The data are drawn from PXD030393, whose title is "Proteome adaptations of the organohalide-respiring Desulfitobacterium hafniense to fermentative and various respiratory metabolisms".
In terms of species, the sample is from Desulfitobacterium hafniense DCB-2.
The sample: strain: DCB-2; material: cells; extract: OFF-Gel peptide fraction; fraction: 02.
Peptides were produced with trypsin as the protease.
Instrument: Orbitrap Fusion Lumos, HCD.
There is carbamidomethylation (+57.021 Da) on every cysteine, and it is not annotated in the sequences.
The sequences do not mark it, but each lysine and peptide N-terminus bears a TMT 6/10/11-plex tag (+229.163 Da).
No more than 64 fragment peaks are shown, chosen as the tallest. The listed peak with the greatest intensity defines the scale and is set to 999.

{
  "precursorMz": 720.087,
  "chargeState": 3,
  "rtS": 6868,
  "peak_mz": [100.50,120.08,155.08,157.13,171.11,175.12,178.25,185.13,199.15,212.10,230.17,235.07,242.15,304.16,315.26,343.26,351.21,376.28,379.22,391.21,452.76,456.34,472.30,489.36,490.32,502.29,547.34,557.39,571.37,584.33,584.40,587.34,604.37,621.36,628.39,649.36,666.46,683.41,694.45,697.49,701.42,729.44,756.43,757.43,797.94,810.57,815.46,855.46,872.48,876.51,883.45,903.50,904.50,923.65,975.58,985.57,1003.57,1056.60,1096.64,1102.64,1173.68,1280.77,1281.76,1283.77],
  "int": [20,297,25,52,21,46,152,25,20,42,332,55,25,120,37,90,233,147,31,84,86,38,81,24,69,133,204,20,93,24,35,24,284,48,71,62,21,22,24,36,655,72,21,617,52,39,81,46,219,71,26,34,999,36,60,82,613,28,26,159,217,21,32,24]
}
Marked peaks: 376.28 = y1; 490.32 = y2; 547.34 = y3; 604.37 = y4; 701.42 = y5; 351.21 = y5(2+); 815.46 = y6; 872.48 = y7; 985.57 = y8; 1056.60 = y9; 343.26 = b1; 472.30 = b2; 571.37 = b3; 628.39 = b4; 757.43 = b5; 904.50 = b6; 1003.57 = b7; 1102.64 = b8; 1173.68 = b9; 587.34 = y4-NH3; 855.46 = y7-NH3; 315.26 = a1; 729.44 = a5; 876.51 = a6; 975.58 = a7; 155.08 = int PG; 157.13 = int AI-CO; 171.11 = int VA; 185.13 = int AI; 199.15 = int VV; 212.10 = int NP; 242.15 = int AIG; 120.08 = immonium F; 230.17 = tag ion
Likeliest peptide: IEVGEFVVAIGNPGGNK
Confidence: very strong
Mods: only the fixed ones
Intensity explained: 81%
Protein match: 2-alkenal reductase (Dhaf_1070, B8FZQ6)
Protein positions: 191-207
Protein's organism: Desulfitobacterium hafniense